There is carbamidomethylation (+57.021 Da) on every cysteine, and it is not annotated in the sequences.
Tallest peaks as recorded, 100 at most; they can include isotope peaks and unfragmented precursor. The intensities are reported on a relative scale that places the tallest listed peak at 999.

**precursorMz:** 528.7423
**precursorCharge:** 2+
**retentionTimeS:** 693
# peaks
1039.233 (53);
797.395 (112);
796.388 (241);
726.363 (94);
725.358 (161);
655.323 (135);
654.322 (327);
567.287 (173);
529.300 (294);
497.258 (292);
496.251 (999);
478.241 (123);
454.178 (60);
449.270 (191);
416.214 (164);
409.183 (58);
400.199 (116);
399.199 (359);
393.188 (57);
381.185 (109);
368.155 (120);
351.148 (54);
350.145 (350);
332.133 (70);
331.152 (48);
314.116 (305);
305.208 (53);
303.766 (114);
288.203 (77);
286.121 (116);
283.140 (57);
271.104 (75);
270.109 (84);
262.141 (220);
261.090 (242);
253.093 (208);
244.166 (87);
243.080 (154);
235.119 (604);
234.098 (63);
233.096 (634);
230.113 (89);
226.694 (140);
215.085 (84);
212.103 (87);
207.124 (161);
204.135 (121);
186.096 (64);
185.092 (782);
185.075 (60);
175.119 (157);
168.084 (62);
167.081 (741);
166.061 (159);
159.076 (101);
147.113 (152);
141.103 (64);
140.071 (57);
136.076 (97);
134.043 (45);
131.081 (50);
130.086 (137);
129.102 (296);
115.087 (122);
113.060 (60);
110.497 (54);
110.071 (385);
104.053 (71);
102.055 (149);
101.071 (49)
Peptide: EMAASAPHDK
Confidence: confident
Monoisotopic mass: 1055.4706 Da; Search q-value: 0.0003; Protein match: LD05256p (Ntan1, Q8MSD1); Neutral mass: 1055.470 Da; Residues the ladder does not order: E1-M2
Fragment ions: {"147.113": "y1", "262.141": "y2", "399.199": "y3", "496.251": "y4", "567.287": "y5", "654.322": "y6", "725.358": "y7", "796.388": "y8", "261.090": "b2", "129.102": "y1-H2O", "130.086": "y1-NH3", "381.185": "y3-H2O", "478.241": "y4-H2O", "243.080": "b2-H2O", "314.116": "b3-H2O", "102.055": "a1", "233.096": "a2", "131.081": "internal AS-CO", "159.076": "internal AS", "207.124": "internal PH-CO", "212.103": "internal AAS-H2O", "230.113": "internal AAS", "235.119": "internal PH", "253.093": "internal HD", "350.145": "internal PHD", "393.188": "internal SAPH", "104.053": "imm(M)", "110.071": "imm(H)", "234.098": "a2 isotope", "351.148": "internal PHD isotope", "400.199": "y3 isotope", "497.258": "y4 isotope", "655.323": "y6 isotope", "726.363": "y7 isotope", "797.395": "y8 isotope"}

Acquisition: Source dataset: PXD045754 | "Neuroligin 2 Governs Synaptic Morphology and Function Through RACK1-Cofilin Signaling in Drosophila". The sample was prepared from Drosophila melanogaster. Recorded for this sample: extract: affinity pull-down. Proteolysis was carried out with trypsin. Spectra were acquired by HCD fragmentation; the instrument was Q Exactive.